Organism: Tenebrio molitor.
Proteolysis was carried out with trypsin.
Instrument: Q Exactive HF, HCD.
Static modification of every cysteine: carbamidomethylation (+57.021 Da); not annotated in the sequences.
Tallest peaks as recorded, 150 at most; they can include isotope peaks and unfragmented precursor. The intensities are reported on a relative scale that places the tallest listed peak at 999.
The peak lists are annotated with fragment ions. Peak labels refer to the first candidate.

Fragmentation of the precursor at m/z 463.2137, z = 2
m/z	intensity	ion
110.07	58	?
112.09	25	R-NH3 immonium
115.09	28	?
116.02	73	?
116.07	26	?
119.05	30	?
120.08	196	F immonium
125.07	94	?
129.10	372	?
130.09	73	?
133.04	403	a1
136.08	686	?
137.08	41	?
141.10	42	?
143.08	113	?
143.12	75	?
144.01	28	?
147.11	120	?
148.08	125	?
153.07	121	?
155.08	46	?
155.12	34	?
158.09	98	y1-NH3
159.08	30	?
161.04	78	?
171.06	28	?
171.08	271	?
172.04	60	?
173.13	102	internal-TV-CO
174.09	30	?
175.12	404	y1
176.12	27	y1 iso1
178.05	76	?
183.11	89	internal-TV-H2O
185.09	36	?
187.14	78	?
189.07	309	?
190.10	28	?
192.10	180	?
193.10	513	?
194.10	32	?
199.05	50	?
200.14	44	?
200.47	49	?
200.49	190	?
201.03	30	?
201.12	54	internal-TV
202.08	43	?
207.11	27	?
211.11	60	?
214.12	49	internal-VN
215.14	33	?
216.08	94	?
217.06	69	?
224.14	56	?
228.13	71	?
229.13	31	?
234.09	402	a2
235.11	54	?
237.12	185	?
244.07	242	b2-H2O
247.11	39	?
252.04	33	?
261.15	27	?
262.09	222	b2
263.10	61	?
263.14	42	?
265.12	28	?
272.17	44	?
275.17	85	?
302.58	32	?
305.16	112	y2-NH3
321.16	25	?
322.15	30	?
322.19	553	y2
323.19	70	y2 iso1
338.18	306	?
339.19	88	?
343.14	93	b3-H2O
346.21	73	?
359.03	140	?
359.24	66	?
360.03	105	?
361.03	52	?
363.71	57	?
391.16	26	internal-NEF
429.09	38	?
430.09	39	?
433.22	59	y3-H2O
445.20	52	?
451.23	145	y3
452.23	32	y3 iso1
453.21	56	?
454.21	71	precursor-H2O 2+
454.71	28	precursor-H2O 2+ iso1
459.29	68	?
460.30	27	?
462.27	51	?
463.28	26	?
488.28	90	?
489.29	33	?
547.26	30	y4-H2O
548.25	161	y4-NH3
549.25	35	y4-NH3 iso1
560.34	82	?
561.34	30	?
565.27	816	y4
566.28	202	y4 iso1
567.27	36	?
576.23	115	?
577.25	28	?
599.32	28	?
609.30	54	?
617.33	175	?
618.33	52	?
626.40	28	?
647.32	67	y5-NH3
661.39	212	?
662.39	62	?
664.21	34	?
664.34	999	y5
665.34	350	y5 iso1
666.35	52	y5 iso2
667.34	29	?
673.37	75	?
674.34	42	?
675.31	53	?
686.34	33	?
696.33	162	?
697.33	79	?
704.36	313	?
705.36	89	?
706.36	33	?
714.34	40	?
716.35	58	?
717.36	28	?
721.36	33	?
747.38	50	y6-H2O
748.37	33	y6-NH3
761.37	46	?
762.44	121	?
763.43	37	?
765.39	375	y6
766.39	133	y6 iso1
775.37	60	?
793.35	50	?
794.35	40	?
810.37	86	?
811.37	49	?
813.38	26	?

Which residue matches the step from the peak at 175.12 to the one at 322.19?
The spacing comes out at 147.07. That corresponds to phenylalanine (F), residue mass 147.07.

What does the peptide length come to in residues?
7 amino acid residues.

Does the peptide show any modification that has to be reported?
No.

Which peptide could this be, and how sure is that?
CTVNEFR, near certain

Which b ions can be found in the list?
b2.